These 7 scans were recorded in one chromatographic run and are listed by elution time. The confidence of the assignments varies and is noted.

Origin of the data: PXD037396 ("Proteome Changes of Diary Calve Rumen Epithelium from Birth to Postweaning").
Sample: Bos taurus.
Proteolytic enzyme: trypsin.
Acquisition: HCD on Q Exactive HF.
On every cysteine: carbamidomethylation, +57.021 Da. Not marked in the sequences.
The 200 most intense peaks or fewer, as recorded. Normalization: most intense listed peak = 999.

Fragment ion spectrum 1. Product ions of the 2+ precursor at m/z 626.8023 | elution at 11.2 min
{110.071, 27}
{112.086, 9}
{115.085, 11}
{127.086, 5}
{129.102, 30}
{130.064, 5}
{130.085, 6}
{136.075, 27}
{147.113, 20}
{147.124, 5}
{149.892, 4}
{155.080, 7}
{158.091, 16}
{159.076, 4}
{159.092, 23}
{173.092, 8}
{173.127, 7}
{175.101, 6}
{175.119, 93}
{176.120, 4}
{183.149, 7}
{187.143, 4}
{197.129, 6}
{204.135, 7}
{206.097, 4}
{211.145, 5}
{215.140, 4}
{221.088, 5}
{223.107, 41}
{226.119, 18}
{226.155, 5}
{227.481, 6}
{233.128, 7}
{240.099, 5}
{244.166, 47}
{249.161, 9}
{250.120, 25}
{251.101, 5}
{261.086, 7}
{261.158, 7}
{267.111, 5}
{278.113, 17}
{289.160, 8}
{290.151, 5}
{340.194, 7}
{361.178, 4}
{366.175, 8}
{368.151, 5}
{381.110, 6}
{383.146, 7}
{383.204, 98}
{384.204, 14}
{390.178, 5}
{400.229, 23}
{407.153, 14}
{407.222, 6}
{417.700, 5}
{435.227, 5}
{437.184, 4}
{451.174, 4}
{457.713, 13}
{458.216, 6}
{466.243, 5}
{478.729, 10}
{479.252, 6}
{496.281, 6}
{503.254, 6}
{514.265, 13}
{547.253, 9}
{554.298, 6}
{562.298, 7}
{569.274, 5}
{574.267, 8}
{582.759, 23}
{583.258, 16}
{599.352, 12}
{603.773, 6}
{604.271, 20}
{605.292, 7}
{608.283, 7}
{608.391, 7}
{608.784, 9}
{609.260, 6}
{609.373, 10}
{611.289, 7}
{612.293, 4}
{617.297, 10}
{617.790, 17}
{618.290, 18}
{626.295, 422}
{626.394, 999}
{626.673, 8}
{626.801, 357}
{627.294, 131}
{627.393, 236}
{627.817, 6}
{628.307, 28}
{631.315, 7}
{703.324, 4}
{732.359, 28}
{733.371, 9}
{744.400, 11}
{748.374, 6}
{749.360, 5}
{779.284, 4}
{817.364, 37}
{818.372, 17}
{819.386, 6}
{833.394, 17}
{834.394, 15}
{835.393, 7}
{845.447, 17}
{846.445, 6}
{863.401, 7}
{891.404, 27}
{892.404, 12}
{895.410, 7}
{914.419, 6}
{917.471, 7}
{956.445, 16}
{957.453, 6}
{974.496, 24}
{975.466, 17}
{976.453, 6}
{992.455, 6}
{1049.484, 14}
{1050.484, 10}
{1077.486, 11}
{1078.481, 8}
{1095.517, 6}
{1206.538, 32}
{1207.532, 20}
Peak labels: nothing assigned
Putative IDs: unassigned
Measured neutral mass: 1251.590 Da

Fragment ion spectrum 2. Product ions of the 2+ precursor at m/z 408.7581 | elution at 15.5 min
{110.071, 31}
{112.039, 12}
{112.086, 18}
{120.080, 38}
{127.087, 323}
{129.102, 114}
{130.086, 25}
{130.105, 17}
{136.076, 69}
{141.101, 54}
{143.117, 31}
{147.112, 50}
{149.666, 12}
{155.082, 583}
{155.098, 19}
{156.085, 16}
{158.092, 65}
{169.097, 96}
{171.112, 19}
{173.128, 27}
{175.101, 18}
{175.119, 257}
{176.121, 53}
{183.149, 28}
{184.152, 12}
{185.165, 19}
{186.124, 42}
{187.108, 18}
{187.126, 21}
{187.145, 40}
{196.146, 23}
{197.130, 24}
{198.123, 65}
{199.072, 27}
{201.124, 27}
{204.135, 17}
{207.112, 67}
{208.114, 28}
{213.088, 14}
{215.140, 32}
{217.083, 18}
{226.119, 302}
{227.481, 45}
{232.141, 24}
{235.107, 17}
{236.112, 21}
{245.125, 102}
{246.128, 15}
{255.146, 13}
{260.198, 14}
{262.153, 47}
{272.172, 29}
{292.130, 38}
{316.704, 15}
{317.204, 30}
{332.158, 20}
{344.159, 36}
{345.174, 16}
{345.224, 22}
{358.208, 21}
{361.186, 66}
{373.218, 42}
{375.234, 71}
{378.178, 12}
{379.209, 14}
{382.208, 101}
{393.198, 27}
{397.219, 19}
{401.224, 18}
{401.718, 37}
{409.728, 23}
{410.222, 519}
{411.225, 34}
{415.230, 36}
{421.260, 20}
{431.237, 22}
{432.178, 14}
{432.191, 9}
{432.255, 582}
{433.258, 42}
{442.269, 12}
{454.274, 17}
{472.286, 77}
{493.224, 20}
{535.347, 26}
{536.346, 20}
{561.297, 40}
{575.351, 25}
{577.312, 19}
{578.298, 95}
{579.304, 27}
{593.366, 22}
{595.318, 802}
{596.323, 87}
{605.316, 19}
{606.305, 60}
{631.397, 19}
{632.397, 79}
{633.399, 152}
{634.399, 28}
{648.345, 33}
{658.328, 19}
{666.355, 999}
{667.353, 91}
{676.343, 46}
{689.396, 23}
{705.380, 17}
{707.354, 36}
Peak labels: nothing assigned
Putative IDs: not identified
Measured neutral mass: 815.502 Da

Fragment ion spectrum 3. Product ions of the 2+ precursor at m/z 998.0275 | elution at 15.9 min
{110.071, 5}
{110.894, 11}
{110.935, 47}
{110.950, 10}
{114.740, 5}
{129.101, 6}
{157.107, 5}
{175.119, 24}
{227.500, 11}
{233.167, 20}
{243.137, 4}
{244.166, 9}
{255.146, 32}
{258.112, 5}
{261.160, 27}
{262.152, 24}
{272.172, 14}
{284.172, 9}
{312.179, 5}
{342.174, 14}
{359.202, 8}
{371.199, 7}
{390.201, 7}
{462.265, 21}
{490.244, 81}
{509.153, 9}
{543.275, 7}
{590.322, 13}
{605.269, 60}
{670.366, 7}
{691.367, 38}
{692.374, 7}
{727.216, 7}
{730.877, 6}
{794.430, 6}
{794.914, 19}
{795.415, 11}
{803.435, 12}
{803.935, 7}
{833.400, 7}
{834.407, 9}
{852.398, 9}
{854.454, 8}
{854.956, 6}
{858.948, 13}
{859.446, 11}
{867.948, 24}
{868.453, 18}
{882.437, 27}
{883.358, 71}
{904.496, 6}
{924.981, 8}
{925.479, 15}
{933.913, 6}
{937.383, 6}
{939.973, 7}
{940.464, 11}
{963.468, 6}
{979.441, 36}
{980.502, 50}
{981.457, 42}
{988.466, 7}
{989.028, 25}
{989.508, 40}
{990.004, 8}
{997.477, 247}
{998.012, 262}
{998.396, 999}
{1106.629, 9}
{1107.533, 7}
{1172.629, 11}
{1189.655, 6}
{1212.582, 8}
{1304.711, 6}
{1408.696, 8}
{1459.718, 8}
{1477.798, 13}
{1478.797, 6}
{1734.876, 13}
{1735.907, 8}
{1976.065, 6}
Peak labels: nothing assigned
Putative IDs: unidentified
Measured neutral mass: 1994.040 Da

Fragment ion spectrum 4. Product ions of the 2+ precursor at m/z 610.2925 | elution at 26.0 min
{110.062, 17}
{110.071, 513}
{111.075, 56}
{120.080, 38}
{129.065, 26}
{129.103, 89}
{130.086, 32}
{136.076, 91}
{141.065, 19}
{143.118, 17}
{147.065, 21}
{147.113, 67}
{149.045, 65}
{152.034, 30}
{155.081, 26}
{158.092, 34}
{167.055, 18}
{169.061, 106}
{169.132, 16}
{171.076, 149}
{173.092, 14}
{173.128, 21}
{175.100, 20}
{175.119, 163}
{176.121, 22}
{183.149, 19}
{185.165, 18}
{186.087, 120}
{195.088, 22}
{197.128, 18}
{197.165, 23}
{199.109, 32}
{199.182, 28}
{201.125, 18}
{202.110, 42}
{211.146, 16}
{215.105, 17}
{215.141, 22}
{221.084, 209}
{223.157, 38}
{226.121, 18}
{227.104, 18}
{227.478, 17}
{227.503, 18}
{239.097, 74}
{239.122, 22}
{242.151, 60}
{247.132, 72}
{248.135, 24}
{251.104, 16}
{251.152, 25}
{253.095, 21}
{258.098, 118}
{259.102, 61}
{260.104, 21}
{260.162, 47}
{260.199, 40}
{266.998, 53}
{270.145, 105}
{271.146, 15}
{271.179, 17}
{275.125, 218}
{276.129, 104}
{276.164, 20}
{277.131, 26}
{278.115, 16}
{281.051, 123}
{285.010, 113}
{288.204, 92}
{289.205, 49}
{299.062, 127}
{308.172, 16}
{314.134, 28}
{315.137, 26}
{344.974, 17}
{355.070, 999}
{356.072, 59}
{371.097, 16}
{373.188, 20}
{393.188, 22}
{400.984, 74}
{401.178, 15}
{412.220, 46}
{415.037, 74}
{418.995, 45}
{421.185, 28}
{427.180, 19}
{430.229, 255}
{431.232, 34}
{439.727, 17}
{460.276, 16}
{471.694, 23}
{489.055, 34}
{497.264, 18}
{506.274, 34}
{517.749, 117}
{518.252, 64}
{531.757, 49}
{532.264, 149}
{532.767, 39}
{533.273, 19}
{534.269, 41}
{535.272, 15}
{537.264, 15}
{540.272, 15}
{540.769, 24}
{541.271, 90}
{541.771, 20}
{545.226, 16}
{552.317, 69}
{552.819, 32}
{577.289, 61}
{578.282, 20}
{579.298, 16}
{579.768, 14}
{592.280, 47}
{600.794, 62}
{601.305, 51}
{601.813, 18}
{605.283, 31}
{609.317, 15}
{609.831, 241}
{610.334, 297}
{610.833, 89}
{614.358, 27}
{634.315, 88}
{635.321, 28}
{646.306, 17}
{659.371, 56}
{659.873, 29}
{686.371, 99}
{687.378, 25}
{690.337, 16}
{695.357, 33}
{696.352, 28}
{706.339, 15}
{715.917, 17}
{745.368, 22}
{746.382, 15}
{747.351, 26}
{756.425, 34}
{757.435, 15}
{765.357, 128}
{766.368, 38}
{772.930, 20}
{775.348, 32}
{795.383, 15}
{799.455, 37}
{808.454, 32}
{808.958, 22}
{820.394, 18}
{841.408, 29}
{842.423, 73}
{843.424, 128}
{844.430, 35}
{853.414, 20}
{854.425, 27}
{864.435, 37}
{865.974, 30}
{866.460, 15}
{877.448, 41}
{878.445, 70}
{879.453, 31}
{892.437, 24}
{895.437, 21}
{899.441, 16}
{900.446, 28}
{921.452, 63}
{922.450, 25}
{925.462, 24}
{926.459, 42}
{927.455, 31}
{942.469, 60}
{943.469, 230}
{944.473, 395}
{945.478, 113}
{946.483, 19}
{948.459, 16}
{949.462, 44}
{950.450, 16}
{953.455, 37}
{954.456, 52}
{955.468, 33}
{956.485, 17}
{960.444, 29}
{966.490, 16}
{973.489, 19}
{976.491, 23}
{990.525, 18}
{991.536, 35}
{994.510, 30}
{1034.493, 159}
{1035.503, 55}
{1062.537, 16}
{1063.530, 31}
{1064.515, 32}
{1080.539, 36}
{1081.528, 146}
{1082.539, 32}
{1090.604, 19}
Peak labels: nothing assigned
Putative IDs: unassigned
Measured neutral mass: 1218.570 Da

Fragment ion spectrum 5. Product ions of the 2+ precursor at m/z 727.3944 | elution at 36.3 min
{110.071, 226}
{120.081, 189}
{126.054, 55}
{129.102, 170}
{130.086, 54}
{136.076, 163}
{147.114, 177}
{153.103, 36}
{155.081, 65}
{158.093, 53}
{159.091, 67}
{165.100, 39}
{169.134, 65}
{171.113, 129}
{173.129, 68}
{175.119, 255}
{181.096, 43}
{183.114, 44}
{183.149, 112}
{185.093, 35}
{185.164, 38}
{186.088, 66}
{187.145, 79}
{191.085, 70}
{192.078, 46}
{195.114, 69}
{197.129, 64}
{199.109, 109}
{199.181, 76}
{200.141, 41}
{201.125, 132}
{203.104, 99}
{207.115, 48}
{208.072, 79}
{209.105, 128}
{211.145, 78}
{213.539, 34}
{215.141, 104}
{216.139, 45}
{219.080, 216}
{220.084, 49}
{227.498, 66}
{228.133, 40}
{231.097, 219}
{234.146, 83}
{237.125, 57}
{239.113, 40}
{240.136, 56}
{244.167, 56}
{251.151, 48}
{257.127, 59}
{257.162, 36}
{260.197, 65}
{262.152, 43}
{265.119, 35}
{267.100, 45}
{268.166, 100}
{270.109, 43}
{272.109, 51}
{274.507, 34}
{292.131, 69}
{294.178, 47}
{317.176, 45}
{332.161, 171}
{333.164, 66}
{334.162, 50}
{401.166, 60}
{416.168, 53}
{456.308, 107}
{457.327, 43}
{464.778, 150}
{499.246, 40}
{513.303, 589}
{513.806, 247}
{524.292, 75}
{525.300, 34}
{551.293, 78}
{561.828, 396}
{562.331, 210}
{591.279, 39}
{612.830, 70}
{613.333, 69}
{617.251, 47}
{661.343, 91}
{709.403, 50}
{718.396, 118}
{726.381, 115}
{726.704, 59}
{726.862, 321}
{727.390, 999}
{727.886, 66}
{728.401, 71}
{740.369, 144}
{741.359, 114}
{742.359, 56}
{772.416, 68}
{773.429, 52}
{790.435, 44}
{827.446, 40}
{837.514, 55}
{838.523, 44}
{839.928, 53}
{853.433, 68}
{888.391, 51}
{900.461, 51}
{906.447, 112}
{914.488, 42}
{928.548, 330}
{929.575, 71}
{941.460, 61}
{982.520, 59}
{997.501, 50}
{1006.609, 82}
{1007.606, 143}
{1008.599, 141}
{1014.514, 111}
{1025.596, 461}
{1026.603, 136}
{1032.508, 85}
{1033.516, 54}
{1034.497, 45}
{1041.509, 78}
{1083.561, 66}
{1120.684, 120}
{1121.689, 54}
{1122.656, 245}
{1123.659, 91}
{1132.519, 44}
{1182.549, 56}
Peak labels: 513.30 y10 2+ | 1025.60 y10 | 561.83 y11 2+ | 928.55 y9 | 513.81 y10 2+ iso1 | 1122.66 y11 | 231.10 b2 | 562.33 y11 2+ iso1 | 147.11 y1 | 129.10 y1-H2O | 464.78 y9 2+ | 1007.61 y10-H2O | 1026.60 y10 iso1 | 718.40 y7 | 203.10 a2 | 1123.66 y11 iso1 | 234.15 y2 | 130.09 y1-NH3 | 216.14 y2-H2O
Putative IDs:
1. TETPPPLASLNVSK (confidence 80%)
2. something else (confidence 20%)
Measured neutral mass: 1452.774 Da

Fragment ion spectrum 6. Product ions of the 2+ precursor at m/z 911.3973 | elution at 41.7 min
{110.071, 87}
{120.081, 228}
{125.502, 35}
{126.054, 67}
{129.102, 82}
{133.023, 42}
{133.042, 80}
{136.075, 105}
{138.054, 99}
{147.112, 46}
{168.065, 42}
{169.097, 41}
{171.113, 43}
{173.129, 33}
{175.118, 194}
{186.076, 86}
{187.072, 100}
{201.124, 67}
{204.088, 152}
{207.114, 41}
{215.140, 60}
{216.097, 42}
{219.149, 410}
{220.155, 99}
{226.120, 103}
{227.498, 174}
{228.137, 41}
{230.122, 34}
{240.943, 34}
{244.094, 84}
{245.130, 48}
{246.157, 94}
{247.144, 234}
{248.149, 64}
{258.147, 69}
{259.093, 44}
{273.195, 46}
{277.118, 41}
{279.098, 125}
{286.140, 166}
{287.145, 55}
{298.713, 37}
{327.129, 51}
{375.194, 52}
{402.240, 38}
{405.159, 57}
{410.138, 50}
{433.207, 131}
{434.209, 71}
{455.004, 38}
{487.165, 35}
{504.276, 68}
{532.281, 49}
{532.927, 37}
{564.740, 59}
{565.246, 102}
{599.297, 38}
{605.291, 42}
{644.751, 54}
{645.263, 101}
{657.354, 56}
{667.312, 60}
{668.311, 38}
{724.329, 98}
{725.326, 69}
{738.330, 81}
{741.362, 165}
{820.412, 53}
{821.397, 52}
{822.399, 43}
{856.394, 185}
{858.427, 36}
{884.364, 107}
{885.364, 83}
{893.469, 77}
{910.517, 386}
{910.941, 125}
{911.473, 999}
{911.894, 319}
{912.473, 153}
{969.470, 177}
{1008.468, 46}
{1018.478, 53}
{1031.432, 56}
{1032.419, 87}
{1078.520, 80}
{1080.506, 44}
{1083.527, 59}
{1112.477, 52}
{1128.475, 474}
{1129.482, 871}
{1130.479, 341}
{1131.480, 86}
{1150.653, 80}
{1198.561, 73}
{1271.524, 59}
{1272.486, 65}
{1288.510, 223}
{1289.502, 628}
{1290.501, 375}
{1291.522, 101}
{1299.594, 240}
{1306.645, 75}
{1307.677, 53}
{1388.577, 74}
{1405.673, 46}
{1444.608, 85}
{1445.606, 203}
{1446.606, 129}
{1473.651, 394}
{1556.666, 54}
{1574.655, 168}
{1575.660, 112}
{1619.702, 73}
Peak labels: nothing assigned
Putative IDs: unknown
Measured neutral mass: 1820.780 Da

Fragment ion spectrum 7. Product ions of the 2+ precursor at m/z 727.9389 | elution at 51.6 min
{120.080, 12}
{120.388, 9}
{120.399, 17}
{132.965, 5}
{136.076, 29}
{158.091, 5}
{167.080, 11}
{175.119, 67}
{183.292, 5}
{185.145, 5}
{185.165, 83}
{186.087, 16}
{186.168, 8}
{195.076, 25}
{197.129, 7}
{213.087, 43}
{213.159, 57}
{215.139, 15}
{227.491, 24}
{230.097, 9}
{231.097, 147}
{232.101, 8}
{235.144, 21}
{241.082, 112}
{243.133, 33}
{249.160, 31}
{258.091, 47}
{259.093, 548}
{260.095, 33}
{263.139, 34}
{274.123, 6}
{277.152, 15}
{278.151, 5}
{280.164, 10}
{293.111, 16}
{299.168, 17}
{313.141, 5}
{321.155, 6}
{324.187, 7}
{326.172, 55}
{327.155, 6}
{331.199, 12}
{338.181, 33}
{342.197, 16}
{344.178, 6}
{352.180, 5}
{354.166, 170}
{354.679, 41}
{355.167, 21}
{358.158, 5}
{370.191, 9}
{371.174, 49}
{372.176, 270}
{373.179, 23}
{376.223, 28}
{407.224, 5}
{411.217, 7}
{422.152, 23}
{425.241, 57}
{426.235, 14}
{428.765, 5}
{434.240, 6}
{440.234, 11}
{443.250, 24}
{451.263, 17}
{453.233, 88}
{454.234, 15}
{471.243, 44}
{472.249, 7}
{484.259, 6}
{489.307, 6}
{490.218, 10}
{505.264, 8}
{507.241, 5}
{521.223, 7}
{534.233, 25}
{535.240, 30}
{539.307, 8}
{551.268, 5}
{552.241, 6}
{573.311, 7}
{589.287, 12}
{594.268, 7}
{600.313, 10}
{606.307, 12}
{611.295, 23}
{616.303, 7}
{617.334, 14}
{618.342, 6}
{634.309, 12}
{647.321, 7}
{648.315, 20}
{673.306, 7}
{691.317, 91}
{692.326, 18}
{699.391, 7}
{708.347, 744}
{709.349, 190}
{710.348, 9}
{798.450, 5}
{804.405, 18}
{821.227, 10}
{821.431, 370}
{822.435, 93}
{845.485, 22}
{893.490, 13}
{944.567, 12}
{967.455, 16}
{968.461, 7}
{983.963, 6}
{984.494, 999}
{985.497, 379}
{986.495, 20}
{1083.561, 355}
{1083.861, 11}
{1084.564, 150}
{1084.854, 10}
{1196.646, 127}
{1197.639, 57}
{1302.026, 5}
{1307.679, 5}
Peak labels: nothing assigned
Putative IDs: unidentified
Measured neutral mass: 1453.863 Da
Several fragments fit a peptide of similar m/z: EELVYLPCIYR/2 at m/z 727.87, with 175.12 y1 | 259.09 b2 | 338.18 y2 | 372.18 b3 | 451.26 y3 | 471.24 b4 | 611.30 y4 | 634.31 b5 | 708.35 y5 | 821.43 y6 | 984.49 y7 | 1083.56 y8 | 1196.65 y9